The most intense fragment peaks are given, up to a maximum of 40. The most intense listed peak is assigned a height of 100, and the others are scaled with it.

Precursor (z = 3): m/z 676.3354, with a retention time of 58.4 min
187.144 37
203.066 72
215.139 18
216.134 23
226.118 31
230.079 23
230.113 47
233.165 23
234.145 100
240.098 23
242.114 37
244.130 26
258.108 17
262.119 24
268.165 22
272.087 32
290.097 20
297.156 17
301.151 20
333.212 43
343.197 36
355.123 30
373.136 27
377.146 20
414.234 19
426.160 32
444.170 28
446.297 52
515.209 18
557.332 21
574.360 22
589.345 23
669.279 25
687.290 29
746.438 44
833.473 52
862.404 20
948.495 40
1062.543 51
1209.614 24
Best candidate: SDSTAAATLFNDSATQLVSK
Confidence: confident, 99%
Molecular formula: C85H139N23O34; Monoisotopic mass: 2025.9855 Da; Backbone bonds with an ion: 11 of 19; From protein: EFHB C-terminal EF-hand domain-containing protein (LMXM_36_3330, E9ATB2); Protein positions: 196-215; Species: Leishmania mexicana; Observed mass: 2025.984 Da; Order not shown by the fragments: S1-D2, T4-L9, A14-T15, S19-K20
Peaks accounted for:
187.144 37 ?
203.066 72 b2
215.139 18 y4-NH3++
216.134 23 y2-H2O
226.118 31 int TAA-H2O
230.079 23 int ND
230.113 47 int TQ
233.165 23 ?
234.145 100 y2
240.098 23 ?
242.114 37 ?
244.130 26 int TAA
258.108 17 ?
262.119 24 int FN
268.165 22 ?
272.087 32 b3-H2O
290.097 20 b3
297.156 17 ?
301.151 20 int ATQ
333.212 43 y3
343.197 36 int TQL
355.123 30 ?
373.136 27 b4-H2O
377.146 20 int FND
414.234 19 int ATQL
426.160 32 ?
444.170 28 b5-H2O
446.297 52 y4
515.209 18 b6-H2O
557.332 21 y5-NH3
574.360 22 y5
589.345 23 ?
669.279 25 ?
687.290 29 b8-H2O
746.438 44 y7
833.473 52 y8
862.404 20 ?
948.495 40 y9
1062.543 51 y10
1209.614 24 y11

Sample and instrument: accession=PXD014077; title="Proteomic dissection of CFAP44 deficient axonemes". Sample origin: Leishmania mexicana MHOM/GT/2001/U1103. Sample conditions: strain: MHOM/GT/2001/U1103 Cas9 T7; material: flagellar skeletons (axonemes) of promastigotes; genotype: parental (Cas9 T7); extract: detergent- and salt-insoluble flagellar skeleton fraction. The digesting enzyme was trypsin. Peptides were fragmented with HCD and the spectra were recorded on Q Exactive.